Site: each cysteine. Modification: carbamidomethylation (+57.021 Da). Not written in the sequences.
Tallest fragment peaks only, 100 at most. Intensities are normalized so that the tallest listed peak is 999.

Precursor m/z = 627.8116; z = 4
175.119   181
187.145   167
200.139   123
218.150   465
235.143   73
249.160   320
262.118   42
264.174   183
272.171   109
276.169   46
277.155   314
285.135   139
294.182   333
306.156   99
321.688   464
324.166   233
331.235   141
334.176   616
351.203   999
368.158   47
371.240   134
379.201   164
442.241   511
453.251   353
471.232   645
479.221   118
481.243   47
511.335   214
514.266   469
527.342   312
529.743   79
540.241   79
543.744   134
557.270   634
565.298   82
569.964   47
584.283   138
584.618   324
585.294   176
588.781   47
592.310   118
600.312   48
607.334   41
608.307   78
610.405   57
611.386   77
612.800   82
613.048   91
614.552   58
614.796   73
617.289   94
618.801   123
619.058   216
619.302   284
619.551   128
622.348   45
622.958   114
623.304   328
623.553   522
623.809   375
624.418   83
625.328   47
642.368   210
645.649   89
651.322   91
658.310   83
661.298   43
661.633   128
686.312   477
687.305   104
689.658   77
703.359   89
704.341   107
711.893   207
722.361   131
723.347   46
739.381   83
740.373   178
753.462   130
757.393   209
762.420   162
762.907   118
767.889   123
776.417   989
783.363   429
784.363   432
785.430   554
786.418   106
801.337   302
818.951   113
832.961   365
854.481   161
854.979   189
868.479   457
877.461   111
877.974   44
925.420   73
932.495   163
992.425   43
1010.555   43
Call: RLGDDEDREPSLRPDDDRVPR (confidence 99%)
Theoretical neutral mass: 2507.2113 Da | Precursor error: +2.4 ppm | Species: Homo sapiens | Neutral mass: 2507.217 Da
Labelled peaks: 557.270 -> b5; 623.553 -> p-NH3++++; 442.241 -> b4; 686.312 -> b6; 321.688 -> y5++; 623.809 -> p-NH3++++ 13C; 623.304 -> p-H2O++++; 584.618 -> b15+++; 527.342 -> y4; 801.337 -> b7; 642.368 -> y5; 757.393 -> y6; 264.174 -> y4++; 175.119 -> y1; 740.373 -> y6-NH3; 379.201 -> y6++; 371.240 -> y3; 543.744 -> b9++; 767.889 -> y13-NH3++; 479.221 -> b8++; 622.958 -> b16+++; 272.171 -> y2; 651.322 -> y16+++; 703.359 -> y12-NH3++; 739.381 -> y6-H2O; 658.310 -> a6; 540.241 -> b5-NH3; 608.307 -> y15+++; 689.658 -> y17+++; 925.420 -> b16-NH3++; 588.781 -> y20++++; 569.964 -> y14+++; 661.298 -> b17+++

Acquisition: Sample origin: Homo sapiens. Experimental condition: material: cell line; strain: OVSAHO. Protease: trypsin. The data were collected using HCD fragmentation.